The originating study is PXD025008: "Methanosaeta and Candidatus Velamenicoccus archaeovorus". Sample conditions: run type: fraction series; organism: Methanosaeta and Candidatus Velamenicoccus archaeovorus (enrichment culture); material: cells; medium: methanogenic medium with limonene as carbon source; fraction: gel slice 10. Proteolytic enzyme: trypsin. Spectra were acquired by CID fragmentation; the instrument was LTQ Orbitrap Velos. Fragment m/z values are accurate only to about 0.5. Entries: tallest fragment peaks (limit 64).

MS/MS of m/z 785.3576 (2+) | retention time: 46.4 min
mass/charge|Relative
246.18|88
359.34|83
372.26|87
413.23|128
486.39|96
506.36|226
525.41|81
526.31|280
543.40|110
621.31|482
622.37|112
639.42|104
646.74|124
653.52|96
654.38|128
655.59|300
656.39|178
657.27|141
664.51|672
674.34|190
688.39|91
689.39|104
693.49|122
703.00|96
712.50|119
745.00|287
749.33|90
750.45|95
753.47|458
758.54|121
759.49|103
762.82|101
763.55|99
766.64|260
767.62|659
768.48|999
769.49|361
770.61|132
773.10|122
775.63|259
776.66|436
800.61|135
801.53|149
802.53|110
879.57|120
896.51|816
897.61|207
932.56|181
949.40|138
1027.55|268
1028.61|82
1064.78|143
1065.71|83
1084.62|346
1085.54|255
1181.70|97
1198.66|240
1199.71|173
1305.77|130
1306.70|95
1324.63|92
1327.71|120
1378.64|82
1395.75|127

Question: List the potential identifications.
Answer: LEENGMQFDM[Oxidation]LAR
Posterior probability: 0.99

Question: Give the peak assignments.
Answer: 246.18 y2, 359.34 y3, 506.36 y4, 621.31 y5, 768.48 y6, 896.51 y7, 1027.55 y8, 1084.62 y9, 1198.66 y10, 1327.71 y11, 664.51 y11²⁺, 372.26 b3, 486.39 b4, 543.40 b5, 674.34 b6, 949.40 b8, 1324.63 b11, 1395.75 b12, 750.45 y6-H2O, 655.59 y11-H2O²⁺, 526.31 b5-NH3, 1378.64 b12-NH3, 776.66 precursor-H2O²⁺, 622.37 y5 iso1, 769.49 y6 iso1, 897.61 y7 iso1, 1028.61 y8 iso1, 1085.54 y9 iso1, 1199.71 y10 iso1

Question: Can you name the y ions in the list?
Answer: y2, y3, y4, y5, y6, y7, y8, y9, y10 and y11.

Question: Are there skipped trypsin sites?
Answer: No site was missed.

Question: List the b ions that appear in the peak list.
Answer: b3, b4, b5, b6, b8, b11 and b12.

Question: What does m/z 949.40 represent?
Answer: The identity of the m/z 949.40 peak is b8: the first 8 residues (LEENGMQF), charge 1+.